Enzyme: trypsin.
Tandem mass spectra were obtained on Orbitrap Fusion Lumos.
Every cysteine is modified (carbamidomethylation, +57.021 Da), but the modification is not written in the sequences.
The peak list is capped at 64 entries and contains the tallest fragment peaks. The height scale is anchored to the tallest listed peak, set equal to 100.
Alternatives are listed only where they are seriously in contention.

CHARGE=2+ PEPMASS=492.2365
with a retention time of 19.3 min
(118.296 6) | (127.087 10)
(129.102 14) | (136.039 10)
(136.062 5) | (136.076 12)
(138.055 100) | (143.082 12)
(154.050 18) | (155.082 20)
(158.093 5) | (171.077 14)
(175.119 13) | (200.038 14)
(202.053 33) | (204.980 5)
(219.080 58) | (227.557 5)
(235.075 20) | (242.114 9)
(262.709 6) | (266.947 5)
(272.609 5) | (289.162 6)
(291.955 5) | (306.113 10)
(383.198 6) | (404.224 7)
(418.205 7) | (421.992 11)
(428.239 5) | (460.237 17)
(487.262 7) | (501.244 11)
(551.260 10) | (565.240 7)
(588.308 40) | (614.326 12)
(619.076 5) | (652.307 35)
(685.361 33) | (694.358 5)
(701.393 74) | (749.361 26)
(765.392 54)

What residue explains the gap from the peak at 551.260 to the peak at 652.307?
Gap: 101.047 | Match: threonine (T) | Residue mass: 101.048

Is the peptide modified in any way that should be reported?
Modified: yes (oxidation on M2 and oxidation on M5).

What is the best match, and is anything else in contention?
AM[Oxidation]ITM[Oxidation]TQR, high

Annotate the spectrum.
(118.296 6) ? | (127.087 10) ?
(129.102 14) ? | (136.039 10) ?
(136.062 5) ? | (136.076 12) ?
(138.055 100) ? | (143.082 12) ?
(154.050 18) ? | (155.082 20) b2-CH4SO
(158.093 5) y1-NH3 | (171.077 14) ?
(175.119 13) y1 | (200.038 14) ?
(202.053 33) ? | (204.980 5) ?
(219.080 58) b2 | (227.557 5) ?
(235.075 20) ? | (242.114 9) ?
(262.709 6) ? | (266.947 5) ?
(272.609 5) ? | (289.162 6) ?
(291.955 5) ? | (306.113 10) ?
(383.198 6) y6²⁺ | (404.224 7) y3
(418.205 7) ? | (421.992 11) ?
(428.239 5) ? | (460.237 17) p-CH4SO²⁺
(487.262 7) y4-CH4SO | (501.244 11) ?
(551.260 10) y4 | (565.240 7) ?
(588.308 40) y5-CH4SO | (614.326 12) ?
(619.076 5) ? | (652.307 35) y5
(685.361 33) ? | (694.358 5) ?
(701.393 74) y6-CH4SO | (749.361 26) ?
(765.392 54) y6
Looks chimeric with: SM[Oxidation]ALM[Oxidation]ENR [z=2] - b2 235.08, y2 289.16, b3 306.11, y3 418.21, y4 565.24, y6 749.36